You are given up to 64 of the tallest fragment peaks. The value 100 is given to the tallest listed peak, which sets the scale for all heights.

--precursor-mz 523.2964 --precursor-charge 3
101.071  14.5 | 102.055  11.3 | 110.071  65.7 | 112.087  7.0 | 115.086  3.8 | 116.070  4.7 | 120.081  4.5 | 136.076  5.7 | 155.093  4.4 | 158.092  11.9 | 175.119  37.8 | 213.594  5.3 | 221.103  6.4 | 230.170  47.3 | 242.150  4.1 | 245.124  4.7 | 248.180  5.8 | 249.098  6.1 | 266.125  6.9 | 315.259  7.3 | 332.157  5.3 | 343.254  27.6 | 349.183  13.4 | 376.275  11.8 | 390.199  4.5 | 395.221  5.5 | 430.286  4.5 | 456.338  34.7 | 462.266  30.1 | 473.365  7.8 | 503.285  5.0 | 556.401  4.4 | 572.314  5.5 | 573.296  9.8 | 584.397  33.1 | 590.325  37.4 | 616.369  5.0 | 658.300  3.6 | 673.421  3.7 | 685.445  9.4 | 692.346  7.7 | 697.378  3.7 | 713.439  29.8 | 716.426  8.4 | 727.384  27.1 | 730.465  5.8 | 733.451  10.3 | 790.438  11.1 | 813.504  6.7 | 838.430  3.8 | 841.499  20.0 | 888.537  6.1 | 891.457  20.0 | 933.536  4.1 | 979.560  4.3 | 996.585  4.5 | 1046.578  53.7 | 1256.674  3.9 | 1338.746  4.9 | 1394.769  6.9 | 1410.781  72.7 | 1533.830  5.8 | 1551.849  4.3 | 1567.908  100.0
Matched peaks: 175.119: y1 +R, 349.183: y3 +SS, 462.266: y4 +L, 590.325: y5 +Q, 727.384: y6 +H, 343.254: b1 +(tmt)-L, 456.338: b2 +L, 584.397: b3 +Q, 713.439: b4 +E, 841.499: b5 +Q, 697.378: b10++, 158.092: y1-NH3, 245.124: y2-NH3, 332.157: y3-NH3, 572.314: y5-H2O, 573.296: y5-NH3, 315.259: a1, 556.401: a3, 685.445: a4, 813.504: a5, 242.150: int. LQ, 266.125: int. QH, 101.071: immonium Q, 102.055: immonium E, 110.071: immonium H, 112.087: immonium R-NH3, 230.170: tag ion
Leading candidate: (tmt)-LLQEQHQLSSR
Assignment confidence: very strong
Molecular formula: C64[13C]4H115N20[15N]O21
Calculated mass: 1566.8681 Da
Backbone bonds with an ion: 9 of 10
Source protein: E3 ubiquitin-protein ligase RNF213 (RNF213, Q63HN8)
Residues: 4649-4659
Organism: Homo sapiens

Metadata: The sample material stems from Homo sapiens. The protease used was trypsin. The mass spectrometer used for acquisition was Q Exactive HF-X. These are deconvoluted peaks, so an ion of higher charge, the precursor included, can appear at its 1+ m/z.